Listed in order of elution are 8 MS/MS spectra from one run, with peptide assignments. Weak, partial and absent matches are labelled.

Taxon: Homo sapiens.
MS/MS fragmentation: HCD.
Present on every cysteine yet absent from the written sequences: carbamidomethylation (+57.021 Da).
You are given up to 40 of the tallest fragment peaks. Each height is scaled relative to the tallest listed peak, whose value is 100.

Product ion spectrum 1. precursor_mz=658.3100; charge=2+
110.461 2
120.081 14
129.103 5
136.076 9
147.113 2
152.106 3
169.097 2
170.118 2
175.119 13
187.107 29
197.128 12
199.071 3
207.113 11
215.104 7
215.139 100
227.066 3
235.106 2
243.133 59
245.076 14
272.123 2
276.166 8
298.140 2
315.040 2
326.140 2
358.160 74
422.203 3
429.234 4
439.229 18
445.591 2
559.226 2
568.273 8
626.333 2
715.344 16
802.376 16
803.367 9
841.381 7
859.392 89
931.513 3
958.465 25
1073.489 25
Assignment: LEDVGSFEYTR
ID confidence: high, 99%
Molecular formula: C58H86N14O21; Precursor mass error: -2.8 ppm; Protein match: Geranylgeranyl pyrophosphate synthase (GGPS1, O95749); Location: 251-261; Order not fixed by the main ion series: L1-E2
Peak assignments: 215.139 -> a2, 859.392 -> y7, 358.160 -> b3, 243.133 -> b2, 187.107 -> int DV-CO, 958.465 -> y8, 1073.489 -> y9, 439.229 -> y3, 715.344 -> y5, 802.376 -> y6, 120.081 -> Imm-F, 245.076 -> int ED, 175.119 -> y1, 207.113 -> int SF-CO, 136.076 -> Imm-Y, 568.273 -> y4, 276.166 -> y2, 841.381 -> y7-H2O, 215.104 -> int DV, 227.066 -> int ED-H2O, 422.203 -> y3-NH3, 235.106 -> int SF, 272.123 -> int DVG

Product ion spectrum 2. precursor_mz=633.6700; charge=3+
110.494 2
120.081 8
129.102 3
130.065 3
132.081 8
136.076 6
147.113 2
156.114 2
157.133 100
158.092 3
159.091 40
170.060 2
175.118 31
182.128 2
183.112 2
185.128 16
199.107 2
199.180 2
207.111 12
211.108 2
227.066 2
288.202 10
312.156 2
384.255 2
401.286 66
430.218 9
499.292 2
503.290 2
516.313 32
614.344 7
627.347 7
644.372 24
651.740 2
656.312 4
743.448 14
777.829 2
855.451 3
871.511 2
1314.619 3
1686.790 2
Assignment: AIWSRPESTQVQN[Deamidated]ILR
ID confidence: high, 99%
Molecular formula: C83H135N25O26; Precursor mass error: -6.8 ppm; Protein match: Geranylgeranyl pyrophosphate synthase (GGPS1, O95749); Location: 220-235; Order not fixed by the main ion series: A1-I2, W3-R5, P6-V11
Peak assignments: 157.133 -> a2, 401.286 -> y3, 159.091 -> Imm-W, 516.313 -> y4, 175.118 -> y1, 644.372 -> y5, 185.128 -> b2, 288.202 -> y2, 430.218 -> int WSR, 627.347 -> y5-NH3, 614.344 -> b5, 158.092 -> y1-NH3

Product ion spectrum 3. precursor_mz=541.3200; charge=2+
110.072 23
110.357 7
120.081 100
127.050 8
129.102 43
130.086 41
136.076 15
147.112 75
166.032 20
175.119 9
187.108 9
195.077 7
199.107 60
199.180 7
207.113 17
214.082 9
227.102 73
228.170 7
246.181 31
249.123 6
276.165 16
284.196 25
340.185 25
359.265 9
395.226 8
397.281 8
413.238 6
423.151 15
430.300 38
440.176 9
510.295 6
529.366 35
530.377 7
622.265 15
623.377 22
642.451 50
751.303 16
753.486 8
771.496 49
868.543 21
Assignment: [Acetyl]-GNPELVALVK
ID confidence: fairly high, 90%
Molecular formula: C49H84N12O15; Precursor mass error: +7.0 ppm; Protein match: Geranylgeranyl pyrophosphate synthase (GGPS1, O95749); Location: 280-289; Order not fixed by the main ion series: G1-N2
Peak assignments: 147.112 -> y1, 227.102 -> int PE, 199.107 -> int PE-CO, 642.451 -> y6, 771.496 -> y7, 129.102 -> y1-H2O, 130.086 -> y1-NH3, 430.300 -> y4, 529.366 -> y5, 246.181 -> y2, 340.185 -> int PEL, 284.196 -> int LVA, 623.377 -> int PELVAL, 868.543 -> y8, 423.151 -> b4-NH3, 359.265 -> y3, 440.176 -> b4, 214.082 -> b2, 397.281 -> int LVAL, 753.486 -> y7-H2O, 228.170 -> y2-H2O, 413.238 -> int ELVA

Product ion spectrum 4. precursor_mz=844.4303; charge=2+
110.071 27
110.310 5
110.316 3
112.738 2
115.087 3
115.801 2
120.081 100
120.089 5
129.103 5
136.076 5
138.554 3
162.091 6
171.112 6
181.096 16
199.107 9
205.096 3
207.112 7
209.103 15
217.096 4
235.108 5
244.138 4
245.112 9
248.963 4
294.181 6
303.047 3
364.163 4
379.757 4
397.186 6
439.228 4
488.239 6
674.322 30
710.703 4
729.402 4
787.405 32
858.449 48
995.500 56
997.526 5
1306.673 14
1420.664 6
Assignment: FSFPTIHAIWSRPE
ID confidence: high, 99%
Molecular formula: C81H114N20O20; Precursor mass error: -3.4 ppm; Protein match: Geranylgeranyl pyrophosphate synthase (GGPS1, O95749); Location: 213-226; Order not fixed by the main ion series: F1-S2, P4-I6, S11-R12, P13-E14
Peak assignments: 120.081 -> Imm-F, 995.500 -> y8, 858.449 -> y7, 787.405 -> y6, 674.322 -> y5, 110.071 -> Imm-H, 181.096 -> int PT-H2O, 209.103 -> int HA, 1306.673 -> y11, 245.112 -> y2, 199.107 -> int PT, 207.112 -> a2, 171.112 -> int PT-CO, 488.239 -> y4, 235.108 -> b2, 364.163 -> b3-H2O, 217.096 -> b2-H2O, 244.138 -> int SR

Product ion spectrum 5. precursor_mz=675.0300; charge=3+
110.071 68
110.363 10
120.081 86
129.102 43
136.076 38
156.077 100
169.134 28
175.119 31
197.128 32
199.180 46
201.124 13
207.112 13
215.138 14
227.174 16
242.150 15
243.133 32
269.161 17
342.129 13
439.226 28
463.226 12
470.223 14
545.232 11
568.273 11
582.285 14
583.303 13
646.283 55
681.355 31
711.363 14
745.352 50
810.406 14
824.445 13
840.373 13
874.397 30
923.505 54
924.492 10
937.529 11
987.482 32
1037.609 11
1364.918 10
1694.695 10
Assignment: VPEDKLQIIIEVTEM[Oxidation]LH
ID confidence: high, 99%
Molecular formula: C90H151N21O29S; Precursor mass error: -1.3 ppm; Protein match: Geranylgeranyl pyrophosphate synthase (GGPS1, O95749); Location: 41-57; Order not fixed by the main ion series: V1-P2, E3-I8, E14-M15
Peak assignments: 156.077 -> y1, 110.071 -> Imm-H, 646.283 -> y5, 923.505 -> b8, 745.352 -> y6, 199.180 -> int II-CO, 197.128 -> b2, 243.133 -> int IE, 987.482 -> y8, 681.355 -> y6-CH4SO, 874.397 -> y7, 169.134 -> a2, 269.161 -> y2, 227.174 -> int II, 242.150 -> int LQ, 711.363 -> int PEDKLQ, 215.138 -> int IE-CO, 470.223 -> int PEDK, 582.285 -> y5-CH4SO, 342.129 -> int PED, 583.303 -> int PEDKL, 201.124 -> int VT, 545.232 -> y4

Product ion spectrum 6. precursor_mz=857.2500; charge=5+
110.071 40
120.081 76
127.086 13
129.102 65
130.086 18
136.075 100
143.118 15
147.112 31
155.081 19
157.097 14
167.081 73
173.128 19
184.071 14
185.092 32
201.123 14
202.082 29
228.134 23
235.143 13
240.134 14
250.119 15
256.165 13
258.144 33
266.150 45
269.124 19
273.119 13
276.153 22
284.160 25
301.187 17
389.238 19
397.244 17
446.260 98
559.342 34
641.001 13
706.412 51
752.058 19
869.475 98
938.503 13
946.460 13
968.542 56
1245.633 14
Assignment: DIEDNSKLRRGFPVAHSIYGIPSVINSANYVYFLGLEK
ID confidence: low, 60%
Peak assignments: 136.075 -> Imm-Y, 446.260 -> y4, 869.475 -> y7, 120.081 -> Imm-F, 167.081 -> int PS-H2O, 129.102 -> y1-H2O, 968.542 -> y8, 706.412 -> y6, 266.150 -> int PSV-H2O, 110.071 -> Imm-H, 559.342 -> y5, 258.144 -> y2-H2O, 185.092 -> int PS, 147.112 -> y1, 202.082 -> int NS, 284.160 -> int PSV, 228.134 -> int IN, 276.153 -> y2, 389.238 -> y3, 130.086 -> y1-NH3, 397.244 -> int IPSV, 184.071 -> int NS-H2O, 157.097 -> int PS-CO, 201.123 -> a2, 273.119 -> int NSA

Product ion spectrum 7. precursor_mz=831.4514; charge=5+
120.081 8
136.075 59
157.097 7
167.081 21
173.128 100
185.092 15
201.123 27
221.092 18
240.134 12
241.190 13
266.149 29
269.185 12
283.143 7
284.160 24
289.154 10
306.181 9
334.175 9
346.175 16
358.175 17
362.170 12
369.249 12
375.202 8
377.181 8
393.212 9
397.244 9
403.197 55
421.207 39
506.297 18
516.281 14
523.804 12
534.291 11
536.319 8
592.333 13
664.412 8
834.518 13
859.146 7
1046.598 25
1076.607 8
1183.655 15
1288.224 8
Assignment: SIYGIPSVINSANYVYFLGLEKVLTLDHPDAVKLFTR
ID confidence: fairly high, 90%
Molecular formula: C195H302N46O54; Precursor mass error: -2.2 ppm; Protein match: Geranylgeranyl pyrophosphate synthase (GGPS1, O95749); Location: 81-117; Order not fixed by the main ion series: S1-I2, Y3-G4, P6-V15, Y16-L18, G19-D27, P29-D30, A31-V32, L34-R37
Peak assignments: 173.128 -> a2, 136.075 -> Imm-Y, 403.197 -> b4-H2O, 421.207 -> b4, 266.149 -> int PSV-H2O, 201.123 -> b2, 1046.598 -> y9, 284.160 -> int PSV, 167.081 -> int PS-H2O, 221.092 -> int YG, 506.297 -> a5, 346.175 -> b3-H2O, 185.092 -> int PS, 1183.655 -> y10, 516.281 -> b5-H2O, 834.518 -> y7, 592.333 -> y10^2, 523.804 -> y9^2, 534.291 -> b5, 393.212 -> a4, 397.244 -> int IPSV, 334.175 -> int IYG, 377.181 -> int NYV, 120.081 -> Imm-F, 1076.607 -> y19^2, 1288.224 -> y22^2, 536.319 -> y4, 664.412 -> y5, 157.097 -> int PS-CO, 859.146 -> y22^3

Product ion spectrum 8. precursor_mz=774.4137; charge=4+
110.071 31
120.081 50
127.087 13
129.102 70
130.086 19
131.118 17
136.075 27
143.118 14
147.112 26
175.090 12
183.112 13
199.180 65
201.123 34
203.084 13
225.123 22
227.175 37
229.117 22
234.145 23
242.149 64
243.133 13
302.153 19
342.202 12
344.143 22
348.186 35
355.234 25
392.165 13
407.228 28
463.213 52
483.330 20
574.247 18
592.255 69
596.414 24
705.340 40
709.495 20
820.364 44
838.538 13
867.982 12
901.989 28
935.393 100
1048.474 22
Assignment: KLQIIIEVTEMLHNASLLIDDIEDNSK
ID confidence: high, 99%
Molecular formula: C135H228N34O46S; Precursor mass error: -0.3 ppm; Protein match: Geranylgeranyl pyrophosphate synthase (GGPS1, O95749); Location: 45-71; Order not fixed by the main ion series: K1-I4, V8-L18
Peak assignments: 935.393 -> y8, 129.102 -> y1-H2O, 592.255 -> y5, 199.180 -> int II-CO, 242.149 -> int LQ, 463.213 -> y4, 820.364 -> y7, 705.340 -> y6, 227.175 -> int II, 348.186 -> y3, 201.123 -> int VT, 110.071 -> Imm-H, 901.989 -> b16-H2O^2, 147.112 -> y1, 355.234 -> int LQI, 596.414 -> b5, 234.145 -> y2, 344.143 -> int IDD, 1048.474 -> y9, 229.117 -> int EV, 225.123 -> int IE-H2O, 709.495 -> b6, 483.330 -> b4, 130.086 -> y1-NH3, 574.247 -> y5-H2O, 838.538 -> b7, 183.112 -> int VT-H2O, 243.133 -> int IE, 342.202 -> int IEV